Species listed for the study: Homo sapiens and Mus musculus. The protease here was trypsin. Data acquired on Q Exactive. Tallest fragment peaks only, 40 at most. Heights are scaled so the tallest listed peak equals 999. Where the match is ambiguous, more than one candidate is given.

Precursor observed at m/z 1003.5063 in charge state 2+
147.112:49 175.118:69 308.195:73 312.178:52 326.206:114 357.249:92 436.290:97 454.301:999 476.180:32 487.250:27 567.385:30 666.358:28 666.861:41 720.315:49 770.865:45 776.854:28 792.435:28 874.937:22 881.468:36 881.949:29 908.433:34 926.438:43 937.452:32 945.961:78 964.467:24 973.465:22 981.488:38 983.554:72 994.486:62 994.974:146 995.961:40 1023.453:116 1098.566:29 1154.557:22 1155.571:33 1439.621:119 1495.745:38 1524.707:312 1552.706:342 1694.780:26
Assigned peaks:
| m/z | ion |
|---|---|
| 147.112 | y1 +K |
| 357.249 | y3 +PL |
| 454.301 | y4 +P |
| 567.385 | y5 +I |
| 983.554 | y10 |
| 1098.566 | y11 +N(deam) |
| 476.180 | b4 |
| 908.433 | b7 +IYR |
| 1023.453 | b8 +N(deam) |
| 1439.621 | b13 |
| 720.315 | b13(2+) |
| 1552.706 | b14 +I |
| 776.854 | b14(2+) |
| 436.290 | y4-18 |
| 1524.707 | a14 |
| 308.195 | internal IPP |
Top candidate: TMNEIYRN(deam)GSSANIPPLK (0.90)
PTMs: deamidation on N8; Elemental formula: C86H140N24O29S; Theoretical neutral mass: 2004.9939 Da; Bonds covered: 7 of 17; Residues the ladder does not order: T1-E4, I5-R7, G9-N13, P16-L17